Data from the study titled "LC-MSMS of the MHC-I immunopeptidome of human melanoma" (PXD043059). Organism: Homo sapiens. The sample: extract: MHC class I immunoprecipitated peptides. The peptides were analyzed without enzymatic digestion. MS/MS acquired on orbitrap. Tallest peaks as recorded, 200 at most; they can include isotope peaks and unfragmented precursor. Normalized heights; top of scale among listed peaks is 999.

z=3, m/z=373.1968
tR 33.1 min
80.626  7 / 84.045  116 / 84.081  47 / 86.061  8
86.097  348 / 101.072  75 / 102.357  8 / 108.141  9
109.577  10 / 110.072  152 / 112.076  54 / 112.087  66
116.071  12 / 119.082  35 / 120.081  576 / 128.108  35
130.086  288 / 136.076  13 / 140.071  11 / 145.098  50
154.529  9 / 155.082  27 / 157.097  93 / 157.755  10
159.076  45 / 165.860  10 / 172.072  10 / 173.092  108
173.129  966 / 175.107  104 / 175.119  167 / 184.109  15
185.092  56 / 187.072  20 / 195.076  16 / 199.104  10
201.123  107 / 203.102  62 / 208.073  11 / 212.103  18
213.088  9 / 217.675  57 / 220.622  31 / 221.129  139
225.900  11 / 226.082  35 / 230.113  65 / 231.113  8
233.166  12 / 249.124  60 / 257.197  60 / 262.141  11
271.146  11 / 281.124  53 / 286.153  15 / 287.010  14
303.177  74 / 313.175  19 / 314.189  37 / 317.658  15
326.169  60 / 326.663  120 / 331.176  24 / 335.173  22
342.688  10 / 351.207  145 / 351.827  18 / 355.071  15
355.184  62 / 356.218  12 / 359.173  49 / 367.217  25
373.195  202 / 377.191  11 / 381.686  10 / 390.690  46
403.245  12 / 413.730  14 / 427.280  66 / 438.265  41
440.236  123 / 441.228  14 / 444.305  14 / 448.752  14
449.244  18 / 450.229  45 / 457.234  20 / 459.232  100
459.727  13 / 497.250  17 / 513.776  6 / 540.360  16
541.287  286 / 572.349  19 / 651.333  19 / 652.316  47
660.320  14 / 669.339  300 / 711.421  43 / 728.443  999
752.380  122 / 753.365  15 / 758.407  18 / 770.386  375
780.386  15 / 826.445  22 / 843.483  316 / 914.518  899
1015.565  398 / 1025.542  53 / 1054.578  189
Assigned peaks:
mz,ion
175.119,y1
303.177,y2
440.236,y3
220.622,y3++
541.287,y4
271.146,y4++
669.339,y5
335.173,y5++
770.386,y6
459.232,y7++
201.123,b2
449.244,b4
286.153,y2-NH3
262.141,y4-H2O++
651.333,y5-H2O
652.316,y5-NH3
326.169,y5-H2O++
326.663,y5-NH3++
752.380,y6-H2O
753.365,y6-NH3
377.191,y6-NH3++
450.229,y7-H2O++
173.129,a2
373.195,parent+++
212.103,internal-TQ-H2O
221.129,internal-FT-CO
230.113,internal-TQ
231.113,internal-FT-H2O
249.124,internal-FT
84.045,Imm-Q-NH3
86.097,Imm-L/I
101.072,Imm-Q
110.072,Imm-H
112.087,Imm-R-NH3
120.081,Imm-F
Interpretation: SLFTQTHQR - 99%
Formula: C48H76N16O15
Calculated monoisotopic mass: 1116.5676 Da
Precursor mass error: +0.9 ppm
Share of listed intensity explained: 49%
Bond coverage: 7 of 8
Measured neutral mass: 1116.569 Da